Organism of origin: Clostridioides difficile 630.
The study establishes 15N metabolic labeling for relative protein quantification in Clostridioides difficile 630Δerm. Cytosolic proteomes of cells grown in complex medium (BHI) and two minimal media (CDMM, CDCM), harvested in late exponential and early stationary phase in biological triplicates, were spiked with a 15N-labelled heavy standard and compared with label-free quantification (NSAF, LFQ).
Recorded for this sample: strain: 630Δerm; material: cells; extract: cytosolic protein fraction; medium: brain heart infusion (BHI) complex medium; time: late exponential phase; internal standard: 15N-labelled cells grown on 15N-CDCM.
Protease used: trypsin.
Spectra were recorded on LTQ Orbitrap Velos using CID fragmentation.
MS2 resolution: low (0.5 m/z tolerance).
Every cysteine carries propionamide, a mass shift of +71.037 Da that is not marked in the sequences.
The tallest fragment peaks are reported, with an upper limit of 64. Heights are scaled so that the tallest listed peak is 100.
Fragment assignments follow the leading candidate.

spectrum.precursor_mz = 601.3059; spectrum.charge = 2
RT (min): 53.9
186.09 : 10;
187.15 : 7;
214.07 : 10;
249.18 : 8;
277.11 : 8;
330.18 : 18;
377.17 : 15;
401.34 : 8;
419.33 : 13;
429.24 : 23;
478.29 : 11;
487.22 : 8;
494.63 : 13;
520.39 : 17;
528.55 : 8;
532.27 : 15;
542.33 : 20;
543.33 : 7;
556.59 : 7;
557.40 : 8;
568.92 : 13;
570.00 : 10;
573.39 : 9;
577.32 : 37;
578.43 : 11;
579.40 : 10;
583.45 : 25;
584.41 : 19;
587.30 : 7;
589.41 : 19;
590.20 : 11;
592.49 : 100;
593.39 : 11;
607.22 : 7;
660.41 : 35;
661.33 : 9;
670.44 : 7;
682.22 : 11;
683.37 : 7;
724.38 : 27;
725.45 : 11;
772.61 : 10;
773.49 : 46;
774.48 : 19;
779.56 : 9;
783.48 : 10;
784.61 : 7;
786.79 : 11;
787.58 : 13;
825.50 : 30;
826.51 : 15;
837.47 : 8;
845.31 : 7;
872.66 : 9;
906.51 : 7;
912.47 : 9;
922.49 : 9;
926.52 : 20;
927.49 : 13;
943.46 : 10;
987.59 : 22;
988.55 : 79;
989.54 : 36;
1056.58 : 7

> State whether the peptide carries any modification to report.
No.

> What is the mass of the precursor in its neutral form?
Using (m/z − 1.00728) × 2, the mass is 1200.597 Da.

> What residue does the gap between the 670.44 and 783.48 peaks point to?
With a residue mass of 113.08, leucine or isoleucine (L/I) matches the gap of 113.04.

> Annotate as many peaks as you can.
[(330.18, "b3"), (419.33, "y3"), (429.24, "b4"), (532.27, "y4"), (542.33, "b5"), (543.33, "b5+i"), (592.49, "parent-H2O^2"), (660.41, "y5"), (661.33, "y5+i"), (670.44, "b6"), (773.49, "y6"), (774.48, "y6+i"), (783.48, "b7"), (872.66, "y7"), (912.47, "b8"), (987.59, "y8")]

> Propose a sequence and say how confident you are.
1) DVDVIQLEDR, 0.99

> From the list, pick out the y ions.
y3, y4, y5, y6, y7 and y8.

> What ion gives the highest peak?
The m/z 592.49 peak is parent-H2O^2, meaning the whole peptide after loss of water.